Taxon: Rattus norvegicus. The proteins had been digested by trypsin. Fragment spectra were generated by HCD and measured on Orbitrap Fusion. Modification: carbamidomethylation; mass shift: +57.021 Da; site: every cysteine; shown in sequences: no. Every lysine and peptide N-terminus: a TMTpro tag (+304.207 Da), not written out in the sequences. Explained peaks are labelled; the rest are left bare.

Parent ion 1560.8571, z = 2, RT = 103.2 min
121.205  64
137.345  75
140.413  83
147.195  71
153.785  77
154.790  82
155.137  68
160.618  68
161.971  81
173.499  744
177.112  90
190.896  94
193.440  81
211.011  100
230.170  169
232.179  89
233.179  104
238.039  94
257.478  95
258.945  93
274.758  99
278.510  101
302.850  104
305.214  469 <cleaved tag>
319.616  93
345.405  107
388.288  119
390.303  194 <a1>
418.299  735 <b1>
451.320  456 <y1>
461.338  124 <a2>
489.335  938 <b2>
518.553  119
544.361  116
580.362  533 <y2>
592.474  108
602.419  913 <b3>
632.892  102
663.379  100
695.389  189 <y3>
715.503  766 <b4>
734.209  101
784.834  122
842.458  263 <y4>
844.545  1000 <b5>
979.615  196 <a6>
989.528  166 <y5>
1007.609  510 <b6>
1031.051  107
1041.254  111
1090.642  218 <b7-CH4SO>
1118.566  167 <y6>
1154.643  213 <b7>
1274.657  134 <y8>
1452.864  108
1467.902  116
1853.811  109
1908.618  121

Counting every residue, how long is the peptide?
It contains 22 residues.

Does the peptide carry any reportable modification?
Yes, it bears oxidation on M7.

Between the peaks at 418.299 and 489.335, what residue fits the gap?
Observed 71.036, residue mass 71.037, matched to alanine (A).

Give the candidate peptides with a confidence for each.
LAIIEYM[+15.9949]PLLAGQLGVEFFDEK
Confidence: 99%

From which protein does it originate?
Serine/threonine-protein phosphatase 2A 65 kDa regulatory subunit A beta isoform (Ppp2r1b, Q4QQT4), residues 433 to 454 (not unique: other genes encoding it, 2).